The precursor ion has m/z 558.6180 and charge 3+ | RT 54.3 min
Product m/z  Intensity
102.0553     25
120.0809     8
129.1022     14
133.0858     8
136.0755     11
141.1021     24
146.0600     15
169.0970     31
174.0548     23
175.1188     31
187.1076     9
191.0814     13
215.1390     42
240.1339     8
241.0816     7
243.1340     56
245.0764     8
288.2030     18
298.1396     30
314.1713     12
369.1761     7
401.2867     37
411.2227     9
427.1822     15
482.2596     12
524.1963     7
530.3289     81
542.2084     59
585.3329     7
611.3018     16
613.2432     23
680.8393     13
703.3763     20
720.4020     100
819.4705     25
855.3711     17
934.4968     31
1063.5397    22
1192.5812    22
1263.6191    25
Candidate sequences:
1. LEAPAEEDVW[+3.9949]EILR	90%
Mods: oxidation to kynurenine on W10 | Molecular formula: C74H116N18O26 | Cleavages seen: 12 of 13 | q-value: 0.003 | Species: Homo sapiens | Measured neutral mass: 1672.832 Da
Explained peaks:
- 175.1188: y1
- 288.2030: y2
- 401.2867: y3
- 530.3289: y4
- 720.4020: y5
- 819.4705: y6
- 934.4968: y7
- 1063.5397: y8
- 1192.5812: y9
- 1263.6191: y10
- 680.8393: y11^2+
- 243.1340: b2
- 314.1713: b3
- 411.2227: b4
- 482.2596: b5
- 611.3018: b6
- 855.3711: b8
- 703.3763: y5-NH3
- 215.1390: a2
- 141.1021: int. AP-CO
- 169.0970: int. AP
- 240.1339: int. APA
- 245.0764: int. ED
- 298.1396: int. EAP
- 369.1761: int. EAPA
- 427.1822: int. PAEE
- 542.2084: int. PAEED
- 102.0553: imm E

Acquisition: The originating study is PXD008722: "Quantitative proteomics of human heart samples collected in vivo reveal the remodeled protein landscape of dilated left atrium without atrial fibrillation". Taxonomy: Homo sapiens. Sample conditions: material: right atrium biopsy; clinical group: mitral valve regurgitation; fraction: 7. Proteins were proteolysed with trypsin. Acquired on Q Exactive with HCD.